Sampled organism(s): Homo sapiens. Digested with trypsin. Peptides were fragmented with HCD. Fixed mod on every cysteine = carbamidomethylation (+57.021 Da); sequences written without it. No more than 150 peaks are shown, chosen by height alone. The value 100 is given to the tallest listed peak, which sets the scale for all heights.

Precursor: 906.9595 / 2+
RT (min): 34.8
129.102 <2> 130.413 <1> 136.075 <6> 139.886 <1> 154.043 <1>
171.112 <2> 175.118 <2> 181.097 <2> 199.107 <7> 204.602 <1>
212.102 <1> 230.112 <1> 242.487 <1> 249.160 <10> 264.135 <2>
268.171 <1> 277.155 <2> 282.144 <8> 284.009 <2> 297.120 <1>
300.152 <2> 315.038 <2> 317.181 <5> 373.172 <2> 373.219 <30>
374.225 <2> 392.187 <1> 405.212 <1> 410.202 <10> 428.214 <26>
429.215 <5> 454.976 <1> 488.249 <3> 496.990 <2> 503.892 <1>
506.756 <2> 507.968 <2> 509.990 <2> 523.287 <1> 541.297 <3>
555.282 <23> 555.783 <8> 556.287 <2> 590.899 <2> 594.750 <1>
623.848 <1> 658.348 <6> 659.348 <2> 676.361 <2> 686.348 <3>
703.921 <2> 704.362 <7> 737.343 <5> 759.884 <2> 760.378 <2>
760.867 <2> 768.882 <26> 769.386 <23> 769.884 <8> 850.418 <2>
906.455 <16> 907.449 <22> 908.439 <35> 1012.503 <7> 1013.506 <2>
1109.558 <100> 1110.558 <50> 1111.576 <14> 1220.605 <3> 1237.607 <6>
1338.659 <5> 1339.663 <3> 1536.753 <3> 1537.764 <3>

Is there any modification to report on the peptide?
No.

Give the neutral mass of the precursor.
1811.904 Da, obtained as 2 × (m/z − 1.00728).

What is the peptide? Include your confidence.
* LYPTTQPPEQGLDPTR	near certain, 99%

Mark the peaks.
1109.558 -> y10, 1110.558 -> y10 13C, 373.219 -> y3, 768.882 -> y14++, 428.214 -> internal PTTQ, 555.282 -> y10++, 769.386 -> y14++ 13C, 249.160 -> a2, 555.783 -> y10++ 13C, 769.884 -> y14++ 13C2, 282.144 -> internal PTT-H2O, 704.362 -> b6, 1012.503 -> y9, 199.107 -> internal PT, 1237.607 -> y11, 658.348 -> y6, 136.075 -> immonium Y, 429.215 -> internal PTTQ 13C, 1338.659 -> y12, 1536.753 -> y14, 686.348 -> b6-H2O, 488.249 -> y4, 1537.764 -> y14 13C, 1220.605 -> y11-NH3, 1339.663 -> y12 13C, 277.155 -> b2, 1013.506 -> y9 13C, 556.287 -> y10++ 13C2, 676.361 -> a6, 760.378 -> y14-NH3++, 300.152 -> internal PTT, 175.118 -> y1, 181.097 -> internal PT-H2O, 759.884 -> y14-H2O++, 850.418 -> y15++, 659.348 -> y6 13C, 506.756 -> y9++, 374.225 -> y3 13C, 171.112 -> internal GL, 230.112 -> internal TQ, 212.102 -> internal TQ-H2O

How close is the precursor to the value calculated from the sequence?
The m/z should be 906.9600 in theory, so the error is -0.5 ppm.

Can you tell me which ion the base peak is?
You are looking at y10 at m/z 1109.558, which corresponds to the last 10 residues (PPEQGLDPTR), charge 1+.

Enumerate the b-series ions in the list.
b2 and b6.